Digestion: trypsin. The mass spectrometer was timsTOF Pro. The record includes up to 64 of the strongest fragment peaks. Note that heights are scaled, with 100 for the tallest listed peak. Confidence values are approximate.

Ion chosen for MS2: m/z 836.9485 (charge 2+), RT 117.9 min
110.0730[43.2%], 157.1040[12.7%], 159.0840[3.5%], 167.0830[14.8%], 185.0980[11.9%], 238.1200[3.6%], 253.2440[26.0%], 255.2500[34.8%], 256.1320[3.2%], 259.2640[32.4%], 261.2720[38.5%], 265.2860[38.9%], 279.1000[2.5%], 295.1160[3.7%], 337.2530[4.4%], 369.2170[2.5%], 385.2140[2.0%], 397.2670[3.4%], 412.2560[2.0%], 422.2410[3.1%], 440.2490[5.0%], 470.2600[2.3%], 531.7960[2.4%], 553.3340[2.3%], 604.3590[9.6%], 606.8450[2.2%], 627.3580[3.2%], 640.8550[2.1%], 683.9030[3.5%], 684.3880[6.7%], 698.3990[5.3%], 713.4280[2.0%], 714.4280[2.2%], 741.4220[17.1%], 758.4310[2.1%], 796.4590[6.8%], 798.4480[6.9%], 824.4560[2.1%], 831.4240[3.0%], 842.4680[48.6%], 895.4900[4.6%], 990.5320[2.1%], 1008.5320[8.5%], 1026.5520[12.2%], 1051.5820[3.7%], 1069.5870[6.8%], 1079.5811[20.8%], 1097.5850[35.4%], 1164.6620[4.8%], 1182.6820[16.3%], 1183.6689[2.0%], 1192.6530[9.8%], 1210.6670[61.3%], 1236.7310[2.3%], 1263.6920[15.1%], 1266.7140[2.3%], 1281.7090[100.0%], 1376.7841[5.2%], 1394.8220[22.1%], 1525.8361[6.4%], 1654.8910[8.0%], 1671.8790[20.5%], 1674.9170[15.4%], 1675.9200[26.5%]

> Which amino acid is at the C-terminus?
The residue is glutamate (E).

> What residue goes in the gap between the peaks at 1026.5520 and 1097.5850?
Observed difference: 71.0330. Matching residue: alanine (A). Residue mass: 71.0371.

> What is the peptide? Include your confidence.
(tmtpro)-IGEHTPSALAIME
Conf.: 99%

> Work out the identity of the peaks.
imm H	110.0730
y2	279.1000
internal PSALA	440.2490
b6^2	470.2600
internal PSALAI	553.3340
b3	604.3590
a4	713.4280
b4	741.4220
b5-H2O	824.4560
y8	831.4240
b5	842.4680
b7-H2O	1008.5320
b7	1026.5520
a8	1069.5870
b8-H2O	1079.5811
b8	1097.5850
a9	1182.6820
b9-H2O	1192.6530
b9	1210.6670
b10-H2O	1263.6920
b10	1281.7090
b11-H2O	1376.7841
b12	1525.8361

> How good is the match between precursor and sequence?
The calculated m/z is 836.9486, so the error is -0.1 ppm.